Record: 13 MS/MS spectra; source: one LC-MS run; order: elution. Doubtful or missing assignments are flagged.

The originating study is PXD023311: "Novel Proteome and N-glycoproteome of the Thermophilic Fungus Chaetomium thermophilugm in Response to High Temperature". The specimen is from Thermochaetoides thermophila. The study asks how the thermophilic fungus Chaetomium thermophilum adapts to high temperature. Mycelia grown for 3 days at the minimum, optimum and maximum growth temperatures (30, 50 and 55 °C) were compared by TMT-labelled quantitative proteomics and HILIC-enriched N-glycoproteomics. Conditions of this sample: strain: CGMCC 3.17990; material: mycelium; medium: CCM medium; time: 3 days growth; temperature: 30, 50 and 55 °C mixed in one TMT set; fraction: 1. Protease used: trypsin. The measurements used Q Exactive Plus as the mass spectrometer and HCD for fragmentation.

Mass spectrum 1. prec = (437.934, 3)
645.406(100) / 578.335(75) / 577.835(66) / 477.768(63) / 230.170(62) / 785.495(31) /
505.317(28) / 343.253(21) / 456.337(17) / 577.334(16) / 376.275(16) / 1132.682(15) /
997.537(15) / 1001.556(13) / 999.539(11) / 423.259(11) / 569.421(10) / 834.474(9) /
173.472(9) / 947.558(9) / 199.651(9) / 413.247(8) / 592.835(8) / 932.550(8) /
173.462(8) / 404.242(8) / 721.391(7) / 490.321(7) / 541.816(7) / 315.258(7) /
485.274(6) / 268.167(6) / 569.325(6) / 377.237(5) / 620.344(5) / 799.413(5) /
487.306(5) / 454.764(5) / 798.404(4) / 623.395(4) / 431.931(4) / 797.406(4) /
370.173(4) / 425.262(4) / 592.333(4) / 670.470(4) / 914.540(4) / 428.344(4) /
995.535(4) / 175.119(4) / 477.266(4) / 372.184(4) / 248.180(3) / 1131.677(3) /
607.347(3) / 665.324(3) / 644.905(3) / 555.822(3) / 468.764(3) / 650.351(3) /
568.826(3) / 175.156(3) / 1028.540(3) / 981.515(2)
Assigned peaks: 230.170 is cleaved tag; 505.317 is y2; 343.253 is b1; 456.337 is b2; 376.275 is y1; 569.421 is b3; 315.258 is a1; 485.274 is y6++; 487.306 is y2-H2O; 431.931 is prec-H2O+++; 670.470 is b4; 428.344 is a2
Match: [TMT6plex]-LILTDEK[TMT6plex] with a sodium ion in place of a proton (+21.982 Da); the site is not settled
Conf.: 90%

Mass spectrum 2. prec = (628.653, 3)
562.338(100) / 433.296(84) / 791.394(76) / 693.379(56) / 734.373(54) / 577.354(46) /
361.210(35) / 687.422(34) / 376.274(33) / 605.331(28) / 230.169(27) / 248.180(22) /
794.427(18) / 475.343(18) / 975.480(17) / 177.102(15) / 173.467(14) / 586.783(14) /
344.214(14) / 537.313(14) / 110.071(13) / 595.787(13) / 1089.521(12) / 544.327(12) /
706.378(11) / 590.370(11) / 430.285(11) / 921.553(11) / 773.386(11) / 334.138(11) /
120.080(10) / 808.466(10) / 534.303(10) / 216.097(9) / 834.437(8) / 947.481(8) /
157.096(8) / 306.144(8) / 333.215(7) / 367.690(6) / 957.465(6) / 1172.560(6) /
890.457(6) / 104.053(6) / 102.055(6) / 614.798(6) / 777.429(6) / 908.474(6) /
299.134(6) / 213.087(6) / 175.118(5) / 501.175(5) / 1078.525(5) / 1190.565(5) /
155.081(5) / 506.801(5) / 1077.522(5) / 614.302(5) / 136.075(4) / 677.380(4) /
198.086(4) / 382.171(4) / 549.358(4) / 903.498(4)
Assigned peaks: 562.338 is y3; 433.296 is y2; 791.394 is b5; 693.379 is y4; 734.373 is b4; 361.210 is b1; 376.274 is y1; 605.331 is b3; 230.169 is cleaved tag; 794.427 is y5; 975.480 is b7; 1089.521 is b8; 544.327 is y3-H2O; 706.378 is a4; 773.386 is b5-H2O; 334.138 is internal FEG; 120.080 is imm. F; 216.097 is internal NT; 947.481 is a7; 333.215 is a1; 957.465 is b7-H2O; 1172.560 is b9-H2O; 890.457 is y6-H2O; 104.053 is imm. M; 102.055 is imm. E; 908.474 is y6; 299.134 is internal PSN; 1190.565 is b9; 155.081 is internal GP; 198.086 is internal NT-H2O
Match: [TMT6plex]-MPFEGPSNTMEGK[TMT6plex] via the M+1 peak
Conf.: 99%
Modified residues: a TMT 6/10/11-plex tag on the N-terminus and a TMT 6/10/11-plex tag on K13
Molecular formula: C76[13C]8H133N17[15N]2O25S2
Calculated monoisotopic mass: 1881.9371 Da
Backbone bonds with an ion: 10 of 12

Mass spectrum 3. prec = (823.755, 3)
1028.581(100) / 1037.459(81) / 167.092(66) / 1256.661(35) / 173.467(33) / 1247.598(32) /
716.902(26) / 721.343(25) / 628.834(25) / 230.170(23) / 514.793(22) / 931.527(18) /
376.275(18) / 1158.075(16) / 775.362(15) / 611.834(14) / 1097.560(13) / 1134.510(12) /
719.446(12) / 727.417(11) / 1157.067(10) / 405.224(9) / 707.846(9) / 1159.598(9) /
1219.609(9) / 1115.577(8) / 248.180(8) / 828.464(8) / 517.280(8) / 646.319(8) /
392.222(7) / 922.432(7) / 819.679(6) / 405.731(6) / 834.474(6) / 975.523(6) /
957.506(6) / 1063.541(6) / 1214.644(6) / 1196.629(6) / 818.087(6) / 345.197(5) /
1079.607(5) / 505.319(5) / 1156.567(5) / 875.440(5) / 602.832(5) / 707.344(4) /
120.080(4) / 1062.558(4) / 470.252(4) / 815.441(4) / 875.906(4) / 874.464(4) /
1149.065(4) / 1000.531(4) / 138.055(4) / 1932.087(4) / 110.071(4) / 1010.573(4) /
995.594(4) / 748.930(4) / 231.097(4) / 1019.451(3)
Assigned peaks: 1028.581 is y7; 1037.459 is b7; 1247.598 is b9; 716.902 is y10++; 721.343 is b10++; 230.170 is cleaved tag; 514.793 is y7++; 931.527 is y6; 376.275 is y1; 775.362 is b5; 611.834 is y8++; 1134.510 is b8; 719.446 is y4; 405.224 is internal PIH[Carbamidomethyl]; 517.280 is b3; 646.319 is b4; 922.432 is b6; 834.474 is y5; 345.197 is b1; 505.319 is y2; 602.832 is y8-H2O++; 120.080 is imm. F; 875.906 is b13++; 110.071 is imm. H; 1010.573 is y7-H2O; 231.097 is internal TE; 1019.451 is b7-H2O
Match: [TMT6plex]-DATEEFDPIH[Carbamidomethyl]PPDTLEK[TMT6plex]
Conf.: 90%
Modified residues: a TMT 6/10/11-plex tag on the N-terminus, carbamidomethylation on H10 and a TMT 6/10/11-plex tag on K17
Molecular formula: C104[13C]8H171N23[15N]2O37
Calculated monoisotopic mass: 2468.2477 Da
Backbone bonds with an ion: 14 of 16

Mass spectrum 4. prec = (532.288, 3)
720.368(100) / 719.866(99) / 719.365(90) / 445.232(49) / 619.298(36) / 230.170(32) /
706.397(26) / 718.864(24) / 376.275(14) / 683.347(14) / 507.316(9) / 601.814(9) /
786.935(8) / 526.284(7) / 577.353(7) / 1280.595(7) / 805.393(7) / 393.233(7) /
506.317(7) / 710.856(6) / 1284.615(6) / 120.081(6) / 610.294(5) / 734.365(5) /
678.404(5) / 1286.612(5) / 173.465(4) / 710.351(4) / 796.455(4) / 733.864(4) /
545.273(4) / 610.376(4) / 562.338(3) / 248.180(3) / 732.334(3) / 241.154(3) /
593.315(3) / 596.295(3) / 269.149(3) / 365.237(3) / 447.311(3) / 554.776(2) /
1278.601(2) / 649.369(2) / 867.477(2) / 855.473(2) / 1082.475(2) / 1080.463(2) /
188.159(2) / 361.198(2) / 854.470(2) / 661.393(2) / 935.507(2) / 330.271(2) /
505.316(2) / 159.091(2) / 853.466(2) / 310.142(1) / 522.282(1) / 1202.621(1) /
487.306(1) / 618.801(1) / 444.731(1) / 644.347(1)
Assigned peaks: none made
Match: no confident match

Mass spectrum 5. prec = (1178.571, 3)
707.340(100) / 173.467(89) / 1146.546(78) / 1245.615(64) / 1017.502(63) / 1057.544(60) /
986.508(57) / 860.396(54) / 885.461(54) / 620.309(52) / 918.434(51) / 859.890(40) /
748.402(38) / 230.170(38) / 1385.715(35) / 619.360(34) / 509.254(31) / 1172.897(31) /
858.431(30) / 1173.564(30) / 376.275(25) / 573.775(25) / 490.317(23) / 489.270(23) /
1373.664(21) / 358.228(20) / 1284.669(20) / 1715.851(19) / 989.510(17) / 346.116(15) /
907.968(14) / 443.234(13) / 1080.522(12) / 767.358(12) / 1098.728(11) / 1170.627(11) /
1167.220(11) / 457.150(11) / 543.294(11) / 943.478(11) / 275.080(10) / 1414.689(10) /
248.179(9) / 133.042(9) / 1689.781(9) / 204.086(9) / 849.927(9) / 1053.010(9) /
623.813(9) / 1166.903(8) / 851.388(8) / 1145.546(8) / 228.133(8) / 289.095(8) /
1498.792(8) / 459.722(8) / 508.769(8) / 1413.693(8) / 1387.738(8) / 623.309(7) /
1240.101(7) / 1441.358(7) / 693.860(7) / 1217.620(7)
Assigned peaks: 707.340 is b4; 1146.546 is b8; 1245.615 is b9; 1017.502 is b7; 1057.544 is y7; 986.508 is y6; 885.461 is y5; 620.309 is b3; 918.434 is b6; 748.402 is y4; 230.170 is cleaved tag; 1385.715 is y10; 619.360 is y3; 858.431 is y13++; 376.275 is y1; 490.317 is y2; 489.270 is b2; 1373.664 is b10; 358.228 is b1; 1284.669 is y9; 1715.851 is y13; 989.510 is a7; 346.116 is internal C[Carbamidomethyl]NA; 907.968 is y14++; 443.234 is y5++; 1080.522 is y17++; 1170.627 is y8; 943.478 is y15++; 275.080 is internal C[Carbamidomethyl]N; 133.042 is imm. C(cam); 228.133 is internal VQ; 289.095 is internal QC[Carbamidomethyl]; 1498.792 is y11; 1413.693 is y23++; 1217.620 is a9
Match: [TMT6plex]-QMMSPNVEVQC[Carbamidomethyl]NAVGC[Carbamidomethyl]ITNLATHEENK[TMT6plex] via the M+1 peak
Conf.: 99%
Modified residues: a TMT 6/10/11-plex tag on the N-terminus, carbamidomethylation on C11, carbamidomethylation on C16 and a TMT 6/10/11-plex tag on K27
Molecular formula: C140[13C]8H244N40[15N]2O49S4
Calculated monoisotopic mass: 3531.6984 Da
Backbone bonds with an ion: 23 of 26

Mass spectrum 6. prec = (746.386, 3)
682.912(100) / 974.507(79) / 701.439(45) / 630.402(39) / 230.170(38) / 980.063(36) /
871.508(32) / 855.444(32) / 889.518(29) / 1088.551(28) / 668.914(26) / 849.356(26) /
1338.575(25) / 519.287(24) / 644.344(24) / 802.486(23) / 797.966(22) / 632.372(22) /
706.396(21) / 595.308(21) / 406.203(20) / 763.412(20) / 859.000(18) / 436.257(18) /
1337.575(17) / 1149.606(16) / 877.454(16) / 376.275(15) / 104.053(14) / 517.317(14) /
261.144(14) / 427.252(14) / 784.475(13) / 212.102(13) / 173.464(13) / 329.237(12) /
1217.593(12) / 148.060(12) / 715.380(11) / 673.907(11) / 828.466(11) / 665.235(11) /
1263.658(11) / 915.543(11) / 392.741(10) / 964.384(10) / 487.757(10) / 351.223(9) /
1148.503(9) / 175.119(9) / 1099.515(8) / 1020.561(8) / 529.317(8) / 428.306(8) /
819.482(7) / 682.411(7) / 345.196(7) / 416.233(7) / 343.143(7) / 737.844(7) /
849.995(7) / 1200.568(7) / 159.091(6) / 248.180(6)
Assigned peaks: 974.507 is y9; 701.439 is b5; 630.402 is b4; 230.170 is cleaved tag; 871.508 is b7-H2O; 889.518 is b7; 1088.551 is y10; 519.287 is y5; 802.486 is b6; 632.372 is y6; 406.203 is y4; 763.412 is y7; 1149.606 is b9; 877.454 is y8; 104.053 is imm. M; 517.317 is b3; 784.475 is b6-H2O; 212.102 is internal NP; 329.237 is b1; 1217.593 is y11; 487.757 is y9++; 175.119 is y1; 1020.561 is b8; 343.143 is internal PNM; 1200.568 is y11-NH3
Match: [TMT6plex]-VTSLATSMENPNMLLSGSR
Conf.: 99%
Modified residues: a TMT 6/10/11-plex tag on the N-terminus
Molecular formula: C90[13C]4H162N25[15N]O32S2
Calculated monoisotopic mass: 2236.1394 Da
Backbone bonds with an ion: 15 of 18

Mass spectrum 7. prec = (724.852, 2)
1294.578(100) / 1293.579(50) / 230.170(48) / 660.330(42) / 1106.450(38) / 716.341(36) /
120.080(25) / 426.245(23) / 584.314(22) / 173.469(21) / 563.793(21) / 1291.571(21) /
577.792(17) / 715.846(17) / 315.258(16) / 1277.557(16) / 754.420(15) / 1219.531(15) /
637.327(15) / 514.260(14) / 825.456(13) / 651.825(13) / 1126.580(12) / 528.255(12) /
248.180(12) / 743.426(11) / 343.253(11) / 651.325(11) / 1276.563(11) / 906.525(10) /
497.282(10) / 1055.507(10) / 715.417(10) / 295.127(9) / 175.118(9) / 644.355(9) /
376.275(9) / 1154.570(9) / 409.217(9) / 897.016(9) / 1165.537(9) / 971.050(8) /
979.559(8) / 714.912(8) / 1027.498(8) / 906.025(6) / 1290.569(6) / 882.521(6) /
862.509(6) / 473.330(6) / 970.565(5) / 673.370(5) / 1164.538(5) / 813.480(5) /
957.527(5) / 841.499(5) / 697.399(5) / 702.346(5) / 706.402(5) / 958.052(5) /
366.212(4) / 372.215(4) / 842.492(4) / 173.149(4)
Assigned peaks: none made
Match: unknown

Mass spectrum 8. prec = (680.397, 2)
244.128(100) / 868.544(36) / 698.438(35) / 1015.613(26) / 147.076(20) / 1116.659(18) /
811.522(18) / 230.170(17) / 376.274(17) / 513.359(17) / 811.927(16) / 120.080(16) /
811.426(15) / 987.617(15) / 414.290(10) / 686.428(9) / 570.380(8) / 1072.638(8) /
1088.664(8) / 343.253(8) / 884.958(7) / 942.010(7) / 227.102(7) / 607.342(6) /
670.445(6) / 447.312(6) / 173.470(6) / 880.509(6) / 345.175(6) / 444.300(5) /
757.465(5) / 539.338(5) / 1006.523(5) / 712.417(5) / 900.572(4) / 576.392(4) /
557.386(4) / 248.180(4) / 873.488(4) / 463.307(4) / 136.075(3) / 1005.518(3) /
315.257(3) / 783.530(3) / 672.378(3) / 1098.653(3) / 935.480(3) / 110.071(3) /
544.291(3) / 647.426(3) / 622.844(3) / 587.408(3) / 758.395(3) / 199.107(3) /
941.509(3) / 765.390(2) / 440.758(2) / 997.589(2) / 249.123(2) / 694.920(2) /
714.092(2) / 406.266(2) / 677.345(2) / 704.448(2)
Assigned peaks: 244.128 is y2; 868.544 is b7; 698.438 is b5; 1015.613 is b8; 147.076 is y1; 1116.659 is b9; 811.522 is b6; 230.170 is cleaved tag; 513.359 is b3; 120.080 is imm. F; 987.617 is a8; 414.290 is b2; 570.380 is b4; 1088.664 is a9; 343.253 is b1; 227.102 is y2-NH3; 670.445 is a5; 345.175 is y3; 315.257 is a1; 783.530 is a6; 1098.653 is b9-H2O; 199.107 is internal TP; 249.123 is internal FT
Match: [TMT6plex]-IAVGQLGFTPQ
Conf.: 99%
Modified residues: a TMT 6/10/11-plex tag on the N-terminus
Molecular formula: C60[13C]4H103N14[15N]O17
Calculated monoisotopic mass: 1358.7761 Da
Backbone bonds with an ion: 10 of 10

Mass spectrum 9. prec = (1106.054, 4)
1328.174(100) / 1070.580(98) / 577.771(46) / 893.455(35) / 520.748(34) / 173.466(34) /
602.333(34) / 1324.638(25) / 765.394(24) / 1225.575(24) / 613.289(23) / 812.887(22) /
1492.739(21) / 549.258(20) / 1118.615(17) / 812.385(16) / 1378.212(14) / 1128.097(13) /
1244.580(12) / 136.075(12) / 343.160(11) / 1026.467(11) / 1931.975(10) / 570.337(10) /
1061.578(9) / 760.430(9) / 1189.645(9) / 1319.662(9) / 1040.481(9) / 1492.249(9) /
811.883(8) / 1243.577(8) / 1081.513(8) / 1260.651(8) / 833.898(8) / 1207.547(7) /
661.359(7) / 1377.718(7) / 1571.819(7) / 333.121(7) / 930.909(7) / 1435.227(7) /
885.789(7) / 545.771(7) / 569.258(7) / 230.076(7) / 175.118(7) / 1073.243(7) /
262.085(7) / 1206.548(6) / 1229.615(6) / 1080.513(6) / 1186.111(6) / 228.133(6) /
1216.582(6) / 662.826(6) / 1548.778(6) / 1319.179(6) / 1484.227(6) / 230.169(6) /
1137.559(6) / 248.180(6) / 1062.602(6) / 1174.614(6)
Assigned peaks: 1328.174 is y23++; 1070.580 is y18++; 893.455 is b6; 602.333 is b4; 1324.638 is b11; 765.394 is b5; 1225.575 is b10; 1492.739 is y26++ isotope; 1118.615 is y11; 1378.212 is y24++ isotope; 1128.097 is y19++; 136.075 is imm. Y; 343.160 is internal LND; 1061.578 is y10; 760.430 is y7; 1189.645 is y12; 1319.662 is y23-NH3++; 1040.481 is b7; 1492.249 is y26++; 1207.547 is b10-H2O; 661.359 is y6; 1377.718 is y24++; 333.121 is internal QM[Oxidation]G; 1435.227 is y25++; 885.789 is y23+++; 230.076 is internal ND; 175.118 is y1; 262.085 is internal M[Oxidation]GG; 228.133 is internal LN; 1548.778 is y27++; 1319.179 is y23-H2O++; 230.169 is cleaved tag
Match: [TMT6plex]-ESGVYQM[Oxidation]GGAVLNDVPTSDDPK[TMT6plex]DFSFAGSTLVVQATSR via the M+1 peak
Conf.: 90%
Modified residues: a TMT 6/10/11-plex tag on the N-terminus, oxidation on M7 and a TMT 6/10/11-plex tag on K22
Molecular formula: C186[13C]8H305N47[15N]2O66S
Calculated monoisotopic mass: 4419.1946 Da
Backbone bonds with an ion: 18 of 37

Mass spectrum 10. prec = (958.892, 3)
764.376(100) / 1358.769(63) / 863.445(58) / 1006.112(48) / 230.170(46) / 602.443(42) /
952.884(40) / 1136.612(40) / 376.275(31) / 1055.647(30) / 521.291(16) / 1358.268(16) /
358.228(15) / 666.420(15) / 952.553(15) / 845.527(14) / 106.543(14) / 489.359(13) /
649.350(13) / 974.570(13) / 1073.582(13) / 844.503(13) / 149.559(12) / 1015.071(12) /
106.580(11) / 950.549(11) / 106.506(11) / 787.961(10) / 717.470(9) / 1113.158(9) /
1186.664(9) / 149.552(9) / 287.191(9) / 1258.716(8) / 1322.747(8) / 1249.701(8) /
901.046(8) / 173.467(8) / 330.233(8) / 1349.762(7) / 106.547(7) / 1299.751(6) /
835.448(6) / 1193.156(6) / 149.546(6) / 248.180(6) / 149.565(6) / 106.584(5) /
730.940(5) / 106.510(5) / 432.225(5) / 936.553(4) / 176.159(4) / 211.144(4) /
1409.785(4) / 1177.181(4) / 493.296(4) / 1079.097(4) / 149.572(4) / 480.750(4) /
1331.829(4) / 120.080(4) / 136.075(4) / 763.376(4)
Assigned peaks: 764.376 is b5; 863.445 is b6; 1006.112 is y13++; 230.170 is cleaved tag; 602.443 is y3; 952.884 is prec-NH3+++; 1136.612 is b16++; 376.275 is y1; 1055.647 is y14++; 521.291 is b3; 358.228 is b2; 666.420 is y7++; 952.553 is prec-H2O+++; 845.527 is y5; 489.359 is y2; 649.350 is b4; 974.570 is y6; 1073.582 is b8; 844.503 is y10++; 1015.071 is b14++; 950.549 is b13++; 787.961 is y9++; 717.470 is y4; 1113.158 is y15++; 1186.664 is b9; 287.191 is b1; 1258.716 is y17++; 1249.701 is b18++; 901.046 is y11++; 330.233 is a2; 1299.751 is b10; 835.448 is a6; 1193.156 is b17++; 730.940 is y8++; 211.144 is internal PL; 1177.181 is y16++; 493.296 is a3; 1079.097 is b15++; 1331.829 is y7; 136.075 is imm. Y
Match: [TMT6plex]-GAYQDVPLLLNEK[TMT6plex]EQDLLK[TMT6plex] via the M+1 peak
Conf.: 99%
Modified residues: a TMT 6/10/11-plex tag on the N-terminus, a TMT 6/10/11-plex tag on K13 and a TMT 6/10/11-plex tag on K19
Molecular formula: C122[13C]12H220N27[15N]3O38
Calculated monoisotopic mass: 2872.6518 Da
Backbone bonds with an ion: 17 of 18

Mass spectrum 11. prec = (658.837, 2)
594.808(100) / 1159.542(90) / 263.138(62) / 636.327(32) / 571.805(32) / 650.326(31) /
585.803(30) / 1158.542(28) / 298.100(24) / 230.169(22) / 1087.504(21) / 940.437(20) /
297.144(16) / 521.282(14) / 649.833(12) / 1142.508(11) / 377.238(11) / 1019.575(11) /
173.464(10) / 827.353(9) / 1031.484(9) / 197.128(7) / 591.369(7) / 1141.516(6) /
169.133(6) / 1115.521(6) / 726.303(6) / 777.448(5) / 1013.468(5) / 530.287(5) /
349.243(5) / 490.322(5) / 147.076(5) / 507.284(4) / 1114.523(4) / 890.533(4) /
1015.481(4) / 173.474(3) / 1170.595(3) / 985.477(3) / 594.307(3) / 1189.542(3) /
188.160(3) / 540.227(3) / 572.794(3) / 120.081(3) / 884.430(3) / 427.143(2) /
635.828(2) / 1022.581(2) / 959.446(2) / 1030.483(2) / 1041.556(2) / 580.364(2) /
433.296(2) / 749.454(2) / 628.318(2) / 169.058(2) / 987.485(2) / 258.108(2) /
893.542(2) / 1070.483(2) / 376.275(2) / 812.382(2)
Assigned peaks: 650.326 is prec-NH3++; 298.100 is y2; 230.169 is cleaved tag; 940.437 is y7; 649.833 is prec-H2O++; 377.238 is b1; 1019.575 is b6; 827.353 is y6; 591.369 is b3; 726.303 is y5; 777.448 is b4; 349.243 is a1; 490.322 is b2; 147.076 is y1; 890.533 is b5; 1170.595 is b7; 540.227 is y4; 120.081 is imm. F; 427.143 is y3; 749.454 is a4
Match: [TMT6plex]-FLTWLEEQ, carrying a sodium ion in place of a proton (+21.982 Da) at an undetermined site
Conf.: 90%

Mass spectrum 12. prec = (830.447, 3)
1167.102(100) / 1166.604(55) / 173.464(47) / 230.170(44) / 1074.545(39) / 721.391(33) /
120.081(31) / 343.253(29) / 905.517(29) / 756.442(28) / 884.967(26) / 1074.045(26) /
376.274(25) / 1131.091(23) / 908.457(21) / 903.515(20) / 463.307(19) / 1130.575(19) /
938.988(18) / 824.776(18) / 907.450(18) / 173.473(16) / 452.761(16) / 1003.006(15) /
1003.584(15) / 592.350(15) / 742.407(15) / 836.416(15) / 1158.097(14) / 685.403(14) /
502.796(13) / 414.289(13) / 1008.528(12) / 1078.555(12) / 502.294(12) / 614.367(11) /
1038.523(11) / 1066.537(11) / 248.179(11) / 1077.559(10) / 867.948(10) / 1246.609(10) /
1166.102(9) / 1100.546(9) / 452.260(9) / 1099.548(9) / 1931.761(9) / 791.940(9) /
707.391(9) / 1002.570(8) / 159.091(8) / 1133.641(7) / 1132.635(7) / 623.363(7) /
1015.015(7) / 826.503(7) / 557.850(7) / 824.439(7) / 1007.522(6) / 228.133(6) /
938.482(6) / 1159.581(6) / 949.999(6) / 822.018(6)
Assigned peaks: none made
Match: unassigned

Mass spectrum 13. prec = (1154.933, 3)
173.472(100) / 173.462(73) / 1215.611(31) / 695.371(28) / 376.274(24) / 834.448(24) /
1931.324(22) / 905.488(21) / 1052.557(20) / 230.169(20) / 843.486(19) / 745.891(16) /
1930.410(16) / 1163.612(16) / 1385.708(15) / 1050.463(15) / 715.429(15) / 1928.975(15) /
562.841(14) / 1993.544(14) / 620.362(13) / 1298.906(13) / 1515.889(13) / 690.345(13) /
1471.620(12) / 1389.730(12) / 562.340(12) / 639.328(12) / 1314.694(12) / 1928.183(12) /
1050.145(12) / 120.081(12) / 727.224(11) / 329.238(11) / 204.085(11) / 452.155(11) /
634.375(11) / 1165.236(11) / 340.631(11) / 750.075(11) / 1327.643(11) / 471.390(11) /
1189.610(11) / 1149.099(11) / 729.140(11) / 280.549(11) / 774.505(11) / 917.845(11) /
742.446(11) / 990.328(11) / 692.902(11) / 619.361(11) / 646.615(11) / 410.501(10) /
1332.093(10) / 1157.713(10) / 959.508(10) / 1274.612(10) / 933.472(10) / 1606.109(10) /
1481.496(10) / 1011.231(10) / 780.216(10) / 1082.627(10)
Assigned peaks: 1215.611 is y8; 376.274 is y1; 834.448 is y5; 905.488 is y6; 1052.557 is y7; 230.169 is cleaved tag; 843.486 is b7; 1385.708 is y10; 715.429 is b5; 620.362 is y3 isotope; 1389.730 is b12; 1314.694 is y9; 120.081 is imm. F; 329.238 is b1; 619.361 is y3
Match: [TMT6plex]-VPAFAGADGFNLTEC[Carbamidomethyl]IAIAVYFASQNEK[TMT6plex] via the M+1 peak
Conf.: 90%
Modified residues: a TMT 6/10/11-plex tag on the N-terminus, carbamidomethylation on C15 and a TMT 6/10/11-plex tag on K28
Molecular formula: C152[13C]8H243N35[15N]2O46S
Calculated monoisotopic mass: 3460.7743 Da
Backbone bonds with an ion: 12 of 27